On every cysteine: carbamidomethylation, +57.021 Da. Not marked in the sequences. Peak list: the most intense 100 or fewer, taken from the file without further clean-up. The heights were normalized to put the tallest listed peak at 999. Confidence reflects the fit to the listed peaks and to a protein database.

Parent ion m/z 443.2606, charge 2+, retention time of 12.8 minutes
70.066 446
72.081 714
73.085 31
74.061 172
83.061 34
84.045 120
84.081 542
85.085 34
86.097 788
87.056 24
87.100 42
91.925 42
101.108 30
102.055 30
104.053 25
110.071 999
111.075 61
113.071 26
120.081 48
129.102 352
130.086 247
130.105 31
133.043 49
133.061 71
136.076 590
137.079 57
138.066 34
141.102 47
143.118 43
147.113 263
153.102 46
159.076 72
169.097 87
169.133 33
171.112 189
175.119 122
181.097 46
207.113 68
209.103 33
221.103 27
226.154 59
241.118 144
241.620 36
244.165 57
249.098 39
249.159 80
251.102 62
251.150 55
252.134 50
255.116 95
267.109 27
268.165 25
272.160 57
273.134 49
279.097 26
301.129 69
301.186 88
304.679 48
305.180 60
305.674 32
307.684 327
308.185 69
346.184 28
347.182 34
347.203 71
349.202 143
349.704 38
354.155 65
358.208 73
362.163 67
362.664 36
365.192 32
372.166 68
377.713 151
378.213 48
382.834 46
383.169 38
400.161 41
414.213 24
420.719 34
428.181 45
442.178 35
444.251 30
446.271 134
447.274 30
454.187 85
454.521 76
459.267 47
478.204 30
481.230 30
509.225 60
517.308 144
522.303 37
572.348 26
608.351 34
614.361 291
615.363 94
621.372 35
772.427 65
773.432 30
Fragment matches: 175.12 y1; 347.20 y3; 446.27 y4; 517.31 y5; 614.36 y6; 307.68 y6 2+; 358.21 y7 2+; 772.43 y8; 171.11 b2; 272.16 b3; 349.20 y7-H2O 2+; 377.71 y8-H2O 2+; 153.10 b2-H2O; 143.12 a2; 244.17 a3; 268.17 internal PAV; 70.07 immonium P; 72.08 immonium V; 74.06 immonium T; 86.10 immonium L/I; 73.09 immonium V isotope; 87.10 immonium L/I isotope; 308.19 y6 2+ isotope; 349.70 y7-H2O 2+ isotope; 378.21 y8-H2O 2+ isotope; 447.27 y4 isotope; 615.36 y6 isotope; 773.43 y8 isotope
Candidates:
1. IGTPAVTAR (99%)
Mass error: -1.5 ppm
Explained intensity: 42%
Cleavages seen: 7 of 8
Residues the ladder does not order: T7-A8

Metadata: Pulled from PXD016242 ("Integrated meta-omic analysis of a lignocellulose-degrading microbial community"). Sample conditions: organism: SEM1b microbial consortium (Ruminiclostridium thermocellum, Coprothermobacter proteolyticus, Methanothermobacter thermautotrophicus and others); material: cells from culture; medium: spruce cellulose medium; time: 13 h. Protease: trypsin. Acquisition: HCD on Q Exactive.